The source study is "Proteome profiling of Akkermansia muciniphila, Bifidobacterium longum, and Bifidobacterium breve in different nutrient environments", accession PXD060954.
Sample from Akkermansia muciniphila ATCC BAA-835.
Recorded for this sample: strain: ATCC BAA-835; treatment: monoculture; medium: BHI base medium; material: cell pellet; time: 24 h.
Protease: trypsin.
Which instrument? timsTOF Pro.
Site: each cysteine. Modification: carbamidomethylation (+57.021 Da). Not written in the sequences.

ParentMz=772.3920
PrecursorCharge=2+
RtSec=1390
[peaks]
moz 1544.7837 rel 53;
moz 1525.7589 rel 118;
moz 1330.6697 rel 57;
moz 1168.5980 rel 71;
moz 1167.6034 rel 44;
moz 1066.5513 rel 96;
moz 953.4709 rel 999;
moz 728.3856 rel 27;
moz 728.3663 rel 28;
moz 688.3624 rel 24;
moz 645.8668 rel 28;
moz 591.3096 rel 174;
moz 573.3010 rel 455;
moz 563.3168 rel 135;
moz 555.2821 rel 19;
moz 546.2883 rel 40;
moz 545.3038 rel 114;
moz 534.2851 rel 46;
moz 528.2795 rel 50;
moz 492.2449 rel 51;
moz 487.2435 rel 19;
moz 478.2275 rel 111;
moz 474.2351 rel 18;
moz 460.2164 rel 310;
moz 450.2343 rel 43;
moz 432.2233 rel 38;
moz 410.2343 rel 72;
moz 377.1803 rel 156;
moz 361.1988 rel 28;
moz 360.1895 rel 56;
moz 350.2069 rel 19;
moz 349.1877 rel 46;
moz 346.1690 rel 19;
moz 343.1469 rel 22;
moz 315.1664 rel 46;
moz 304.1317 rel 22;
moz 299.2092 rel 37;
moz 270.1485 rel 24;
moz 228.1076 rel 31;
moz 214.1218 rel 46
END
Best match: GGVYTIPEFLEYR 0.90
Elemental formula: C73H106N16O21
Mass error: -1.6 ppm
From protein: SSS sodium solute transporter superfamily (Amuc_0970, B2UQR7)
Matched peaks:
953.4709 y7
1066.5513 y8
1167.6034 y9
1330.6697 y10
214.1218 b3
377.1803 b4
478.2275 b5
591.3096 b6
688.3624 b7
460.2164 b5-H2O
573.3010 b6-H2O
349.1877 a4
450.2343 a5
563.3168 a6